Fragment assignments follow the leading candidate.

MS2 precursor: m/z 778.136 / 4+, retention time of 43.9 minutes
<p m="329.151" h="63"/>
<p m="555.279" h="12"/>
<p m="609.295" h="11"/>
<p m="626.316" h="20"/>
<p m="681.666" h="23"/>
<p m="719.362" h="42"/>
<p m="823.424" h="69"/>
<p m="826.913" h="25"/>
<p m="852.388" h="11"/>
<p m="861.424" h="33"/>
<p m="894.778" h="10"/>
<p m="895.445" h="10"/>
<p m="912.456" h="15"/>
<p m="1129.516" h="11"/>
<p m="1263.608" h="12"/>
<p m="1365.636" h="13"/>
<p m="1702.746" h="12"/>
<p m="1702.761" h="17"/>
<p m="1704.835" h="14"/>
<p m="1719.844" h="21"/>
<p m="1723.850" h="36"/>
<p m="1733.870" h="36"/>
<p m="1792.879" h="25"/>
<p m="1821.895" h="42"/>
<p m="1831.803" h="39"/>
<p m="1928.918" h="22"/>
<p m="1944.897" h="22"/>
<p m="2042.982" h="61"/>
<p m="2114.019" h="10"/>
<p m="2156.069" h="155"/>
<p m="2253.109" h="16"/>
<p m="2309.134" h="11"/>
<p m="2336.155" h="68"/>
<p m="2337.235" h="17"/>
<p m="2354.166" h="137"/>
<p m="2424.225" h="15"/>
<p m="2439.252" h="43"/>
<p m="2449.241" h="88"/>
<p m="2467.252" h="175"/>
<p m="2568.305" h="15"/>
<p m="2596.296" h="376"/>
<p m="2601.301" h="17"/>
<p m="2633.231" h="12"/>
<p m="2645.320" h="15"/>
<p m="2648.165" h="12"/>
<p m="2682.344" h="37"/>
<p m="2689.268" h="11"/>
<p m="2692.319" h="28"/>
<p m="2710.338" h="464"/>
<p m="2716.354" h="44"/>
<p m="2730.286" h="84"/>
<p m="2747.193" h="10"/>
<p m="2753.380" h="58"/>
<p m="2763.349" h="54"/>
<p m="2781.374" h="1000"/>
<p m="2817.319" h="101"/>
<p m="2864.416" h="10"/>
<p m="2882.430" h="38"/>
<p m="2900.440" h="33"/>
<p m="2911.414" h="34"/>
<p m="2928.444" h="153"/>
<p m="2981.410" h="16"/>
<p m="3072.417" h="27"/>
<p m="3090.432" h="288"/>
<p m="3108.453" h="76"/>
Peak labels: 329.151 [y2 +FY], 2042.982 [b18], 681.666 [b18³⁺], 2156.069 [b19 +L], 719.362 [b19³⁺], 2253.109 [b20 +P], 2354.166 [b21 +T], 2467.252 [b22 +I], 2596.296 [b23 +E], 2710.338 [b24 +N], 2781.374 [b25 +A], 2928.444 [b26 +F], 2336.155 [b21-H2O], 2449.241 [b22-H2O], 2692.319 [b24-H2O], 2763.349 [b25-H2O], 2911.414 [b26-NH3], 2439.252 [a22], 2568.305 [a23], 2682.344 [a24], 2753.380 [a25], 2900.440 [a26], 555.279 [internal PTIEN], 626.316 [internal PTIENA]
Putative peptide: IMRSTSEIAM(ox)DRLAEAHNLPTIENAFY
Match confidence: low
Other candidates: IM(ox)RSTSEIAMDRLAEAHNLPTIENAFY (very low)
The fragments leave the site open.
Neutral mass: 3108.515 Da

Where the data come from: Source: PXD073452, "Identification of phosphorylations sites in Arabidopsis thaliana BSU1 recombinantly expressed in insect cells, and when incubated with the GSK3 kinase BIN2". The sample originates from Arabidopsis thaliana. Proteins were cut into peptides with chymotrypsin.